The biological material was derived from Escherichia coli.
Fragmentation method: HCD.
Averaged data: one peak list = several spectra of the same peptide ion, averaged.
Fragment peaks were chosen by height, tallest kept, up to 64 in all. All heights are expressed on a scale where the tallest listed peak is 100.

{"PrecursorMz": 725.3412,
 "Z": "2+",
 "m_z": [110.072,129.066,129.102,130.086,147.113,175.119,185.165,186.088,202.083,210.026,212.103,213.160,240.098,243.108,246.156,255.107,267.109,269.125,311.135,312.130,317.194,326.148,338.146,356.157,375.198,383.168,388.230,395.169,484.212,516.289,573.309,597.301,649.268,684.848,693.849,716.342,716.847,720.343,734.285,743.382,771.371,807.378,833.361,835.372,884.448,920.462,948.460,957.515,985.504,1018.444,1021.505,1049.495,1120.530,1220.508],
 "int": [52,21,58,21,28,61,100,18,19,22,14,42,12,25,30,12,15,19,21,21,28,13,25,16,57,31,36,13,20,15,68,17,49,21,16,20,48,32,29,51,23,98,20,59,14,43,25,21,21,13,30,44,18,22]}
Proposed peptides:
- AGGGSATLS(fo)M(ox)GQAAAR (prob. 0.90)
- AGGGSAT(fo)LSM(ox)GQAAAR (prob. 0.05)
Modified residues: formylation on S9 and oxidation on M10; Elemental formula: C56H96N20O23S; Matched intensity: 40%; Protein's organism: Escherichia coli; Residues the ladder does not order: A1-G2
Fragment matches, assuming the first:
| m/z | ion |
|---|---|
| 175.119 | y1+ +R |
| 246.156 | y2+ +A |
| 317.194 | y3+ +A |
| 388.230 | y4+ +A |
| 516.289 | y5+ +Q |
| 573.309 | y6+ +G |
| 720.343 | y7+ +M(ox) |
| 835.372 | y8+ +S(fo) |
| 948.460 | y9+ +L |
| 1049.495 | y10+ +T |
| 1120.530 | y11+ +A |
| 129.066 | b2+ +AG |
| 186.088 | b3+ +G |
| 243.108 | b4+ +G |
| 771.371 | y8-CH4SO+ |
| 884.448 | y9-CH4SO+ |
| 985.504 | y10-CH4SO+ |
| 312.130 | b5-H2O+ |
| 383.168 | b6-H2O+ |
| 484.212 | b7-H2O+ |
| 597.301 | b8-H2O+ |
| 716.342 | prec-H2O++ |
| 202.083 | internal GGS |